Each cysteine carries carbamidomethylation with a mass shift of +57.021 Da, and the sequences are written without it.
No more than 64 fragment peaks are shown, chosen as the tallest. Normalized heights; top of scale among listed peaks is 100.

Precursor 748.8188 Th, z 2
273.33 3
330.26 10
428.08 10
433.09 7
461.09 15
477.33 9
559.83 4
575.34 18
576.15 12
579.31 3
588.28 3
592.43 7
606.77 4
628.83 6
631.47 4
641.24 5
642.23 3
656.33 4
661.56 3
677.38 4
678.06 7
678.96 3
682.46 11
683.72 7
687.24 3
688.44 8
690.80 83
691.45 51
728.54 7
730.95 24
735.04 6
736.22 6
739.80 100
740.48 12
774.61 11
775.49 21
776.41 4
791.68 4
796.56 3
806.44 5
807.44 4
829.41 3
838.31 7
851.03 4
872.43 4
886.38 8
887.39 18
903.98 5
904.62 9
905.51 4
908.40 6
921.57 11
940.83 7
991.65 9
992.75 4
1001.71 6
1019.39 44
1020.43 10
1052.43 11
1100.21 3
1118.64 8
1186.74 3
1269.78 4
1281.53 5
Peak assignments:
428.08  y4
688.44  y6 +LF
775.49  y7 +S
1019.39  y9 +DE
1118.64  y10 +V
559.83  y10^2
273.33  y3-98
330.26  y4-98
477.33  y5-98
806.44  y8-98
887.39  y8-17
921.57  y9-98
575.34  y5 or b5-18
904.62  y8 or b8-18
739.80  precursor-18^2
776.41  y7+i
1020.43  y9+i
Proposed sequence: QSYVDESLFGGS(ph)K (prob. 99%)
Modified residues: phosphorylation on S12
Elemental formula: C62H94N15O26P
Theoretical neutral mass: 1495.6232 Da
Intensity explained: 41%
Bonds covered: 5 of 12
Precursor neutral mass: 1495.623 Da

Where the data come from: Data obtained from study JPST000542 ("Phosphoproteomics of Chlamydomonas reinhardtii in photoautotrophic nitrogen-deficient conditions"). The sample: organism: Chlamydomonas reinhardtii; material: cells; genotype: wild type; medium: photoautotrophic, nitrogen-deficient, air with 5% CO2. The protease here was trypsin. The experiment used LTQ Orbitrap as its mass spectrometer. The fragment scans are low resolution (about ±0.5 m/z).